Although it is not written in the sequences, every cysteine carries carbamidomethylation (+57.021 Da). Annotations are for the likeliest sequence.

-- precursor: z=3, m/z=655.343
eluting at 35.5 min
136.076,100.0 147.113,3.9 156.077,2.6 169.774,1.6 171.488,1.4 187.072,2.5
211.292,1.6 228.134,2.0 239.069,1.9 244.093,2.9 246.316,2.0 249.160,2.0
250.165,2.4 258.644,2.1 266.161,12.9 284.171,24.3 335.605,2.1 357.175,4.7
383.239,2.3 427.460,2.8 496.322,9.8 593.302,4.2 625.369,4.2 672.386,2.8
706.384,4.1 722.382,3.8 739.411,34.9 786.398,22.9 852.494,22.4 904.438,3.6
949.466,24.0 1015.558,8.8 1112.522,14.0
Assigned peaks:
y1: 147.113
y2: 284.171
y3: 383.239
y4: 496.322
y5: 625.369
y6: 739.411
y7: 852.494
y8: 1015.558
b8: 786.398
b9: 949.466
b10: 1112.522
y2-H2O: 266.161
y6-NH3: 722.382
internal-EG: 187.072
internal-IN: 228.134
internal-NE: 244.093
internal-INE: 357.175
Y immonium: 136.076
ID: KEGLGSVDYYINELVHK
Estimated probability: 0.99
Mods: none; Elemental formula: C89H138N22O28; Explained intensity: 89%; Protein match: Superoxide dismutase [Fe] (sodB, P43312); Protein positions: 195-211; Taxon: Helicobacter pylori

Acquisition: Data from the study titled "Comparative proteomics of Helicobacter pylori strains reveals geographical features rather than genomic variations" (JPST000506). Enzymatic digestion was performed using trypsin.